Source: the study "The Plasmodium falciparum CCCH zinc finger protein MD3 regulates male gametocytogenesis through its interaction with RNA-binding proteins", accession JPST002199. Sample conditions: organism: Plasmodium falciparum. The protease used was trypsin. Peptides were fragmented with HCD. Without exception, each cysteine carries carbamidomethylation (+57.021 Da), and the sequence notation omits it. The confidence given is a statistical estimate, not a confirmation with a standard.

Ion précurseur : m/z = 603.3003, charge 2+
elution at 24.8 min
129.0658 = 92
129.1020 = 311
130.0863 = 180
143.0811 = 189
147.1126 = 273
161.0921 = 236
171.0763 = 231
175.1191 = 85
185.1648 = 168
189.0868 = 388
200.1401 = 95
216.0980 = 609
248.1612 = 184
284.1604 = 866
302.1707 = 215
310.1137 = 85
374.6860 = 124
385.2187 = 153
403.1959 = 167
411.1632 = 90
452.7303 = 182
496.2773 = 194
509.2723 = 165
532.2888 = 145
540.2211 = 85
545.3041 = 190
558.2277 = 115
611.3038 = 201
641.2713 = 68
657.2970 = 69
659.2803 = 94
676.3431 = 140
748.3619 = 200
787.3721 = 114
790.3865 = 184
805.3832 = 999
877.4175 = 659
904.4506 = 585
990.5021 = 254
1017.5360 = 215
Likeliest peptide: TNISNMGEIAR
Estimated probability: 99%
Next best: nothing close
Precursor mass error: -0.8 ppm
Matched intensity: 22%
Bonds covered: 6 of 10
Measured neutral mass: 1204.586 Da
Peak labels: 175.1191 y1; 216.0980 b2; 545.3041 y5; 676.3431 y6; 790.3865 y7; 877.4175 y8; 990.5021 y9
Likely interfering peptide: STLVGHDTFTK/2 at m/z 603.31, with 147.1126 y1; 189.0868 b2; 248.1612 y2; 302.1707 b3; 496.2773 y4; 611.3038 y5; 748.3619 y6; 805.3832 y7; 904.4506 y8; 1017.5360 y9